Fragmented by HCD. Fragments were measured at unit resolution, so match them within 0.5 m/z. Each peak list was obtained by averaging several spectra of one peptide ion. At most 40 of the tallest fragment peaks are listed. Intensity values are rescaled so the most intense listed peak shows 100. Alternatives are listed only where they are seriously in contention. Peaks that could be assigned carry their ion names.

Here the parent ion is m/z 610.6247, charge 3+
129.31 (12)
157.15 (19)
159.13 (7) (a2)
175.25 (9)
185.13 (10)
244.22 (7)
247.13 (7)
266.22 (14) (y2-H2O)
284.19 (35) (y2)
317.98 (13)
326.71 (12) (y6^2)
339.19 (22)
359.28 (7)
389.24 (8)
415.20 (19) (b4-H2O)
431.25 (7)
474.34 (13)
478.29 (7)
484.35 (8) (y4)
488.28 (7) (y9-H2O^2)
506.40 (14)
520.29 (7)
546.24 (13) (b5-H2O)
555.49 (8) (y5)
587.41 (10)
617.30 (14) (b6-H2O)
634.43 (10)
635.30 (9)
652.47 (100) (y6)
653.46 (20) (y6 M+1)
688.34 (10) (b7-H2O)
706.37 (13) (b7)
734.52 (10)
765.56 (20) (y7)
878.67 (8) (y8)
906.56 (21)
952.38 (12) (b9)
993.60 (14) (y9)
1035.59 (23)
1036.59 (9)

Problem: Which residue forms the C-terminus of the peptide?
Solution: Lysine, symbol K.

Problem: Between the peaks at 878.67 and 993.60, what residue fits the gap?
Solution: That is a gap of 114.93, so it matches aspartate (D) (residue mass 115.03).

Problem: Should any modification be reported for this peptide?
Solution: Modifications to report: none.

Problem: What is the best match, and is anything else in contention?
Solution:
1) EGDMMAAMDIIPATVHK - near certain, 99%

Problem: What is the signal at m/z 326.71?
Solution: The identity of the m/z 326.71 peak is y6^2: the last 6 residues (PATVHK), charge 2+.